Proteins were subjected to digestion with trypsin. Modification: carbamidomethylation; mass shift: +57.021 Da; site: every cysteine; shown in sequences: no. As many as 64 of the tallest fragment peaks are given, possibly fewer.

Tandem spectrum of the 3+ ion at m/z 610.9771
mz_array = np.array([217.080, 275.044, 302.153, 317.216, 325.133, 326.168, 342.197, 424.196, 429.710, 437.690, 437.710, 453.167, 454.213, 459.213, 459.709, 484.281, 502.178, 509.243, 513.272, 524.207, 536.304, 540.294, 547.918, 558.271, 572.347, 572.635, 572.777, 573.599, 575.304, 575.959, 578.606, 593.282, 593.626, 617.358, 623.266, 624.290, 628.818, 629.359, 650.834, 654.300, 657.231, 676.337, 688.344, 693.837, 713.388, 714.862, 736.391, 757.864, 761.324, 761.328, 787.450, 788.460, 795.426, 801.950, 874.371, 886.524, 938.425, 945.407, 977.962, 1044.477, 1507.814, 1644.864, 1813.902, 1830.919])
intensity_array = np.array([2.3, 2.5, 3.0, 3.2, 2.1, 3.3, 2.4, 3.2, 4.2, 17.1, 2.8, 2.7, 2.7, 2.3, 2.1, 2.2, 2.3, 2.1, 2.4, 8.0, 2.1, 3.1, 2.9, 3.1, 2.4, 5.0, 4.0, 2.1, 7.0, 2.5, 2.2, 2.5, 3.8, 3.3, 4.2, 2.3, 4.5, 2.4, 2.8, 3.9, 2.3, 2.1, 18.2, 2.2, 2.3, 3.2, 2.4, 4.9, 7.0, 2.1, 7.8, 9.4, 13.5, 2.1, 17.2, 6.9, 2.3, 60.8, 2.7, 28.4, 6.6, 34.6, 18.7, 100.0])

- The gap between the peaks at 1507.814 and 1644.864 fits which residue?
  A gap of 137.050 fits histidine (H), residue mass 137.059.

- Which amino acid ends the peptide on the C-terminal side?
  The residue is lysine (K).

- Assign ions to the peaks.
  317.216: y3 | 575.304: y5 | 787.450: y7 | 886.524: y8 | 536.304: y10²⁺ | 1507.814: y14 | 1644.864: y15 | 572.635: y16³⁺ | 453.167: b4 | 524.207: b5 | 623.266: b6 | 874.371: b8 | 437.690: b8²⁺ | 945.407: b9 | 1044.477: b10 | 628.818: b12²⁺ | 757.864: b14²⁺ | 558.271: y5-NH3 | 1830.919: precursor | 342.197: internal VLE

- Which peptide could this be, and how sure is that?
  DAHEAVHNAVVLEEVAK, 99%